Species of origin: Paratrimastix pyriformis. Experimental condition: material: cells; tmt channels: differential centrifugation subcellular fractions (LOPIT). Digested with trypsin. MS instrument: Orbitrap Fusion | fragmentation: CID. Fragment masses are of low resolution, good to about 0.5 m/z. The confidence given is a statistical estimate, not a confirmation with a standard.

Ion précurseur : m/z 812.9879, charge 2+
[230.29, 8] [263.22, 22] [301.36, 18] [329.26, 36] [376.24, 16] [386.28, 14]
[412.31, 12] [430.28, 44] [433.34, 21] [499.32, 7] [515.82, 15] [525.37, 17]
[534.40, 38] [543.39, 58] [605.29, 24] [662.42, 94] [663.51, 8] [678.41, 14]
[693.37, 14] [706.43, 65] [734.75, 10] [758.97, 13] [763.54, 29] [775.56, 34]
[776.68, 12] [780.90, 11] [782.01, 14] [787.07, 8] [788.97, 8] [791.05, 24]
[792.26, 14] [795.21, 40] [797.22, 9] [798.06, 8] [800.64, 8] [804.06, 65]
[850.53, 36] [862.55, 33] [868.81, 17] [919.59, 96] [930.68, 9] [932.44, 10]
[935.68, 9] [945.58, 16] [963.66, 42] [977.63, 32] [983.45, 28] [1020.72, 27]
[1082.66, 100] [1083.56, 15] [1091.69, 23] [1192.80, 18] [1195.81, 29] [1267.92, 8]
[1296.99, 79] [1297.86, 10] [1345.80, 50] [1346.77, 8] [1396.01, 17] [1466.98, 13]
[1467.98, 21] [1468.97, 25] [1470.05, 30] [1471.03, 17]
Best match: [+229.1629]-VTLYGSLGATGK[+229.1629] - 0.99
Mods: a TMT 6/10/11-plex tag on the N-terminus and a TMT 6/10/11-plex tag on K12
Molecular formula: C68[13C]8H127N15[15N]2O21
Mass error: +0.7 ppm
Share of listed intensity explained: 62%
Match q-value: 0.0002
Species: Paratrimastix pyriformis
Fragment annotation: 376.24 y1, 433.34 y2, 534.40 y3, 605.29 y4, 662.42 y5, 775.56 y6, 862.55 y7, 919.59 y8, 1082.66 y9, 1195.81 y10, 329.26 b1, 430.28 b2, 543.39 b3, 706.43 b4, 763.54 b5, 850.53 b6, 963.66 b7, 1020.72 b8, 1091.69 b9, 1192.80 b10, 412.31 b2-H2O, 525.37 b3-H2O, 945.58 b7-H2O, 301.36 a1, 678.41 a4, 804.06 prec-H2O^2, 663.51 y5 iso1, 776.68 y6 iso1, 1083.56 y9 iso1